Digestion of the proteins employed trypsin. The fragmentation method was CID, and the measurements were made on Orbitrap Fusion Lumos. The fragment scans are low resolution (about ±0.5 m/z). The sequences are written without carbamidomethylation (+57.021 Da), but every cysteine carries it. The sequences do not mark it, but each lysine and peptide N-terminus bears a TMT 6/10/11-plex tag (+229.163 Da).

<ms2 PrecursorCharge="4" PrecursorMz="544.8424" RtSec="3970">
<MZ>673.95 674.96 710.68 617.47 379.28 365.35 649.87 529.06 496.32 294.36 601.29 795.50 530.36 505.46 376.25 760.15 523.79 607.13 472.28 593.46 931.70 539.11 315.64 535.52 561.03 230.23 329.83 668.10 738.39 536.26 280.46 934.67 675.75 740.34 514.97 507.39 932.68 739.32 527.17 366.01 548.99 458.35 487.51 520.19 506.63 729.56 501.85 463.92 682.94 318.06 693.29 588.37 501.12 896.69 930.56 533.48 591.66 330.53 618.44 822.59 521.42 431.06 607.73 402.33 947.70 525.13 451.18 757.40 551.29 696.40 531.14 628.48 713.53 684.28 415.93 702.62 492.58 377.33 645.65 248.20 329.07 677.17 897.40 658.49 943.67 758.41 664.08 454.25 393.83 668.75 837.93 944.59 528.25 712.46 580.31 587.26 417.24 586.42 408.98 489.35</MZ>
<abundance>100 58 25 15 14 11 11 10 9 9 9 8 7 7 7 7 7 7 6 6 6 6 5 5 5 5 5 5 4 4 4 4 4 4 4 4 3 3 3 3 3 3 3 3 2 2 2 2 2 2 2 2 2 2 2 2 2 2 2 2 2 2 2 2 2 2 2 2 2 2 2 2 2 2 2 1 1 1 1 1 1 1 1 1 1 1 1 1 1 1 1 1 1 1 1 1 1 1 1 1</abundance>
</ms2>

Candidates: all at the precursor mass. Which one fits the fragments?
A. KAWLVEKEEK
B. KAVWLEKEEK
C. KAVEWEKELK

B

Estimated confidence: 0.99
Peak identities: y1 at 376.25 | y2 at 505.46 | y4 2+ at 496.32 | y5 2+ at 561.03 | y6 2+ at 617.47 | y7 2+ at 710.68 | y8 2+ at 760.15 | y9 2+ at 795.50 | b1 2+ at 294.36 | b3 2+ at 379.28 | b5 2+ at 529.06 | b6 2+ at 593.46 | b9 3+ at 601.29 | a3 at 729.56 | y1 13C at 377.33 | y2 13C at 506.63